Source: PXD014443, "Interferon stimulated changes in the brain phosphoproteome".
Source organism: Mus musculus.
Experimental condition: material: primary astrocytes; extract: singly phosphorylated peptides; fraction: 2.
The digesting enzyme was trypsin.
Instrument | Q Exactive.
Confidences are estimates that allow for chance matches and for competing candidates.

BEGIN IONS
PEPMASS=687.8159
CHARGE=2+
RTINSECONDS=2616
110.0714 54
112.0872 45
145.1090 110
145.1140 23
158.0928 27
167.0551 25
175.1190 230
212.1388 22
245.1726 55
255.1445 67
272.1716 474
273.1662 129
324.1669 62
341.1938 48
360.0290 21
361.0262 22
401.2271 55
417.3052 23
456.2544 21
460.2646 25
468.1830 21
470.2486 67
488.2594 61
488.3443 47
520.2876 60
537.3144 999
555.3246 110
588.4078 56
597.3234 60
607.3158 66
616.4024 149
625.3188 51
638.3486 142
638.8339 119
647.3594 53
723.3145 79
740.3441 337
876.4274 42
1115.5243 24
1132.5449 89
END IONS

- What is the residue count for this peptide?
  Residue count: 10.

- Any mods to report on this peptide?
  Yes. Modification entry: an iTRAQ 4-plex tag on the N-terminus and phosphorylation on S8.

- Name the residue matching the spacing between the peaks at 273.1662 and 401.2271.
  For a gap of 128.0609, the match is glutamine (Q), with residue mass 128.0586.

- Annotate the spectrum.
  H immonium 110.0714; R-NH3 immonium 112.0872; cleaved tag 145.1090; y1-NH3 158.0928; y1 175.1190; a1 245.1726; y2-NH3 255.1445; y2 272.1716; b1 273.1662; y3-H3PO4 341.1938; b2 401.2271; a3 460.2646; int QSHD 468.1830; b3-H2O 470.2486; b3 488.2594; y5-H3PO4 537.3144; a4 597.3234; b4 625.3188; precursor-H3PO4(2+) 638.8339; b5-NH3 723.3145; b5 740.3441; y8-H3PO4 876.4274

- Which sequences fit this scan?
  {"[iTRAQ4plex]-QQSHDPVS[Phospho]PR": "99%"}

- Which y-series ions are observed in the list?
  y1 and y2.